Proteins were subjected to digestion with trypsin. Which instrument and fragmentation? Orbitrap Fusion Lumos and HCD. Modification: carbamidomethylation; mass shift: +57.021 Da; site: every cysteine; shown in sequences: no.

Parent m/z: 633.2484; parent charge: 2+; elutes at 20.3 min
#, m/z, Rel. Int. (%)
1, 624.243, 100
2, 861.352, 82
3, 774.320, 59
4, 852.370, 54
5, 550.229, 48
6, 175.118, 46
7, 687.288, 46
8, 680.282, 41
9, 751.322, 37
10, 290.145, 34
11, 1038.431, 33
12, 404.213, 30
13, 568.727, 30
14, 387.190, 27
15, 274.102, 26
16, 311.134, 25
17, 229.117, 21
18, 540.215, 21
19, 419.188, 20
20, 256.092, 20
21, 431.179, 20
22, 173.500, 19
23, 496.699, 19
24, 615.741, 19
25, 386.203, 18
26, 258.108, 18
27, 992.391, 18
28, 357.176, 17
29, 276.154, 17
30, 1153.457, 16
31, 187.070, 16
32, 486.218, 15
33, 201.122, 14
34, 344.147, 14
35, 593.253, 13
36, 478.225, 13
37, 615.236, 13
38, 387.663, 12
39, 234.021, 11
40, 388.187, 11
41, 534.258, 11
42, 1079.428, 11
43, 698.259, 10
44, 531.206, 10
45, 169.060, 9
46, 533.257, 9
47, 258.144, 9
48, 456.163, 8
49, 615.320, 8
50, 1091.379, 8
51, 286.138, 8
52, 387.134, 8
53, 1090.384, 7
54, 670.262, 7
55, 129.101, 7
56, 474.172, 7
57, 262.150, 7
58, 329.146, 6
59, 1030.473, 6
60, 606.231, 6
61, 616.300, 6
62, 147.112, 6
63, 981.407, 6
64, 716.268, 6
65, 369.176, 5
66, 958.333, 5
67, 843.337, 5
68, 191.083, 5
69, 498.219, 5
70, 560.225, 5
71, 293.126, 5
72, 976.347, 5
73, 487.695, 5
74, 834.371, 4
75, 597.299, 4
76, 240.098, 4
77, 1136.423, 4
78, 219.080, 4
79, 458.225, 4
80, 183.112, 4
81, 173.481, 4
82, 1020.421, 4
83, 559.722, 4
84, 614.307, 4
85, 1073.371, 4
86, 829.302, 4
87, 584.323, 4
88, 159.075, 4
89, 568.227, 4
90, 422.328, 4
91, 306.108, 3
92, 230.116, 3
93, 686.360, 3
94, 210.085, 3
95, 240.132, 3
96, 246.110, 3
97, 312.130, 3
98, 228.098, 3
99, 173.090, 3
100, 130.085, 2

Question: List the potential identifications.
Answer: EGSMSSHMEDR
Match probability: 0.99

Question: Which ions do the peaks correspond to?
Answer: 159.08 [a2], 169.06 [b2-H2O], 175.12 [y1], 187.07 [b2], 191.08 [int(SM-CO)], 219.08 [int(SM)], 246.11 [a3], 256.09 [b3-H2O], 274.10 [b3], 290.15 [y2], 312.13 [int(SSH)], 344.15 [y5++], 387.13 [b4-H2O], 387.66 [y6++], 419.19 [y3], 431.18 [y7++], 487.70 [y8-H2O++], 496.70 [y8++], 531.21 [y9-H2O++], 540.22 [y9++], 550.23 [y4], 559.72 [y10-H2O++], 560.23 [y10-H2O++ isotope], 568.73 [y10++], 624.24 [p-H2O++], 670.26 [y5-NH3], 687.29 [y5], 698.26 [b7-H2O], 716.27 [b7], 774.32 [y6], 829.30 [b8-H2O], 843.34 [y7-H2O], 861.35 [y7], 958.33 [b9-H2O], 976.35 [b9], 992.39 [y8], 1073.37 [b10-H2O], 1079.43 [y9], 1091.38 [b10]
Probably mixed in: LDGETASDSESR, 2+, precursor 633.78. Ions: 229.12 [b2], 262.15 [y2], 286.14 [b3], 478.23 [y4], 593.25 [y5], 680.28 [y6], 751.32 [y7], 852.37 [y8], 981.41 [y9], 1038.43 [y10], 1153.46 [y11]